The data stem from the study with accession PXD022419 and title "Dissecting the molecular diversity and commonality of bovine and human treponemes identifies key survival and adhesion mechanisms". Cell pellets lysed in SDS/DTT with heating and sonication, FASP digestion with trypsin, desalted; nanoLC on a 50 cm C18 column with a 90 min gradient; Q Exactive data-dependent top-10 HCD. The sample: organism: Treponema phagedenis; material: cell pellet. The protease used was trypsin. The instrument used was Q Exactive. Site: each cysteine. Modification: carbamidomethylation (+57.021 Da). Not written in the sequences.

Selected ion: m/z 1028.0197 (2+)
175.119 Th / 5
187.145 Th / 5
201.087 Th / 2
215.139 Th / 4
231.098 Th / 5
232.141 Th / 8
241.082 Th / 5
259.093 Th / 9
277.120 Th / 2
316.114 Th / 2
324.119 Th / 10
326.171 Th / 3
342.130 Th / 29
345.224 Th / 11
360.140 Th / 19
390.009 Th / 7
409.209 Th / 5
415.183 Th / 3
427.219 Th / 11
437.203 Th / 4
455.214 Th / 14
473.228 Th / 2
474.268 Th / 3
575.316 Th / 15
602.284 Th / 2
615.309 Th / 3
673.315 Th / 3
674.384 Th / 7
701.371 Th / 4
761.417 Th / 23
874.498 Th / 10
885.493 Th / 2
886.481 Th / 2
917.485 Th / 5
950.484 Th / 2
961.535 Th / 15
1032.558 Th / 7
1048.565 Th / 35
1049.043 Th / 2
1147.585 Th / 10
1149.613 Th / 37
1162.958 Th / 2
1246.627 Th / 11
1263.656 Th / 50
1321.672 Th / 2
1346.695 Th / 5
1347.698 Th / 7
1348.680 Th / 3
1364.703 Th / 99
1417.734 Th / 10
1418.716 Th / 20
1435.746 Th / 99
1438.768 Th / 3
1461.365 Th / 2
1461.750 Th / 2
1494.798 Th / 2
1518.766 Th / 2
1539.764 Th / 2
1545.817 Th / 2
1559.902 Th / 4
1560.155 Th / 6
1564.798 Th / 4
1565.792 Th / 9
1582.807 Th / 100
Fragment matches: 175.119 is y1; 232.141 is y2; 345.224 is y3; 474.268 is y4; 575.316 is y5; 674.384 is y6; 761.417 is y7; 874.498 is y8; 961.535 is y9; 1048.565 is y10; 1149.613 is y11; 1263.656 is y12; 1364.703 is y13; 1435.746 is y14; 1582.807 is y15; 259.093 is b2; 360.140 is b3; 473.228 is b4; 1246.627 is y12-NH3; 1346.695 is y13-H2O; 1417.734 is y14-H2O; 1418.716 is y14-NH3; 1564.798 is y15-H2O; 1565.792 is y15-NH3; 241.082 is b2-H2O; 342.130 is b3-H2O; 455.214 is b4-H2O; 602.284 is b5-H2O; 673.315 is b6-H2O; 231.098 is a2; 187.145 is internal TI-CO; 215.139 is internal TI; 1347.698 is y13-H2O iso1
Best candidate: EETIFATNTSSLSVTEIGR, 0.99
Molecular formula: C87H143N23O34; Intensity explained: 85%; Source protein: 3-hydroxybutyryl-CoA dehydrogenase (hbd, A0A0B7GU11); Observed mass: 2054.025 Da; Residues the ladder does not order: none